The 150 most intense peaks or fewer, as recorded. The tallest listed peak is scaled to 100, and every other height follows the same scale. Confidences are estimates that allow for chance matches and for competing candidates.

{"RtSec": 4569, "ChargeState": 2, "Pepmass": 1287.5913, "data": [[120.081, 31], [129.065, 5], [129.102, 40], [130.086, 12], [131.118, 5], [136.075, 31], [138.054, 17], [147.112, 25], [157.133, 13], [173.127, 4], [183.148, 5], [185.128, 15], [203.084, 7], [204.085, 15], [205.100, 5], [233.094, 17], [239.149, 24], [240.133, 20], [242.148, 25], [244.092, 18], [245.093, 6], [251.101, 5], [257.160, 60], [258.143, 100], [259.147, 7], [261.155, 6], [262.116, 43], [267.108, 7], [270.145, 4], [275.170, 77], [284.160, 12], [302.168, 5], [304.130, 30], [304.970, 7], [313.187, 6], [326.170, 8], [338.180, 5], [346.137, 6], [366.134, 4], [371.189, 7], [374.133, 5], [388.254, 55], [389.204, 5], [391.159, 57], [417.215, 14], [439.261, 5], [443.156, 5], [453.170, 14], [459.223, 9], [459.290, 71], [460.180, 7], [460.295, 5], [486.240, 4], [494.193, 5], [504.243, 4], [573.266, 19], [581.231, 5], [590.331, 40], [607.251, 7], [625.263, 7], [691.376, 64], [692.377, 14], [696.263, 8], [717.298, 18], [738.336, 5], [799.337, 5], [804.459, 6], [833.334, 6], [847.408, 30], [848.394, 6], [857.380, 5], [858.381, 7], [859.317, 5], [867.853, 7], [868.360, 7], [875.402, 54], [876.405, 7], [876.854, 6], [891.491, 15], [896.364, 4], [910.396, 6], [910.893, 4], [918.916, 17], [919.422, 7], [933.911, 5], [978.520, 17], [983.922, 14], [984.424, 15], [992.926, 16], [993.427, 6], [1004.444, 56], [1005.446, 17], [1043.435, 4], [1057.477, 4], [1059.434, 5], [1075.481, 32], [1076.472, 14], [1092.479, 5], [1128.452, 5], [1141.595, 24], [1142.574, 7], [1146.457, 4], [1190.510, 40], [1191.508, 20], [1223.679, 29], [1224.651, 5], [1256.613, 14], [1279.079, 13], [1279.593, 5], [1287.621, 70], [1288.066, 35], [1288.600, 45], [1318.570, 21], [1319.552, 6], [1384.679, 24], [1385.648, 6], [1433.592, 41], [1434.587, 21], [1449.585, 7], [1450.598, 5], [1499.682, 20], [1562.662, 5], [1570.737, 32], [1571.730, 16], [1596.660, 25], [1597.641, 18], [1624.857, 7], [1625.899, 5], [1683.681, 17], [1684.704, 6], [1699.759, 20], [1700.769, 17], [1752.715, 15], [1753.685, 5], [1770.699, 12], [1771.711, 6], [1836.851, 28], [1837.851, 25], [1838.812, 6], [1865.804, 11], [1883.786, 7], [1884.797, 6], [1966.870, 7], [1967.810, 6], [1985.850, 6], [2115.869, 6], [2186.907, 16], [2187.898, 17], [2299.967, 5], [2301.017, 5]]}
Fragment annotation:
120.081,imm F
129.102,y1-H2O
130.086,y1-NH3
136.075,imm Y
147.112,y1
157.133,internal-AI-CO
185.128,internal-AI
203.084,internal-MA
205.100,internal-TM-CO
233.094,internal-TM
242.148,internal-IQ
244.092,internal-NE
245.093,internal-NE 13C
251.101,internal-YS
257.160,y2-H2O
258.143,y2-NH3
259.147,y2-NH3 13C
262.116,b2
267.108,internal-HE
275.170,y2
284.160,internal-SIT-H2O
302.168,internal-SIT
304.130,internal-TMA
313.187,internal-AIQ
338.180,internal-SLH
374.133,b3-NH3
388.254,y3
389.204,internal-SSIT
391.159,b3
417.215,internal-ITMA
453.170,internal-HEAD
459.290,y4
460.295,y4 13C
590.331,y5
607.251,b5-H2O
625.263,b5
691.376,y6
692.377,y6 13C
717.298,b12^2+
738.336,b6
804.459,y7
833.334,b14-H2O^2+
847.408,a7
857.380,b7-H2O
858.381,b7-NH3
875.402,b7
876.405,b7 13C
876.854,b15-H2O^2+
891.491,y8
910.396,y16-NH3^2+
910.893,y16-NH3^2+ 13C
918.916,y16^2+
919.422,y16^2+ 13C
978.520,y9
983.922,b17-H2O^2+
984.424,b17-H2O^2+ 13C
992.926,b17^2+
993.427,b17^2+ 13C
1004.444,b8
1005.446,b8 13C
1057.477,b9-H2O
1075.481,b9
1141.595,y10
1190.510,b10
1191.508,b10 13C
1256.613,y11
1279.079,precursor-NH3^2+
1318.570,b11
1384.679,y12
1433.592,b12
1434.587,b12 13C
1499.682,y13
1570.737,y14
1571.730,y14 13C
1596.660,b13
1683.681,b14
1699.759,y15
1700.769,y15 13C
1752.715,b15-H2O
1753.685,b15-NH3
1770.699,b15
1771.711,b15 13C
1836.851,y16
1837.851,y16 13C
1865.804,b16-H2O
1883.786,b16
1884.797,b16 13C
1967.810,b17-NH3
2115.869,b18
2186.907,b19
2187.898,b19 13C
Best match: FNEFSLHEADQDYSSITMAIQK
Reliability: secure
Modified residues: none
Calculated monoisotopic mass: 2573.1744 Da
Bonds covered: 19 of 21
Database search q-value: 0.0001
From protein: Transcription initiation factor TFIID subunit 7-like (Taf7l, Q9D3R9)
Location: 384-405
Taxon: Mus musculus
Order not fixed by the main ion series: F1-N2, F4-S5

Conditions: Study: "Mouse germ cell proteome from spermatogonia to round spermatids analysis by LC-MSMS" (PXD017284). The sample was taken from Mus musculus. Sample details: material: male germ cells; fraction: fraction 2. The sample was digested using trypsin. MS2 spectra: HCD, acquired on Q Exactive HF.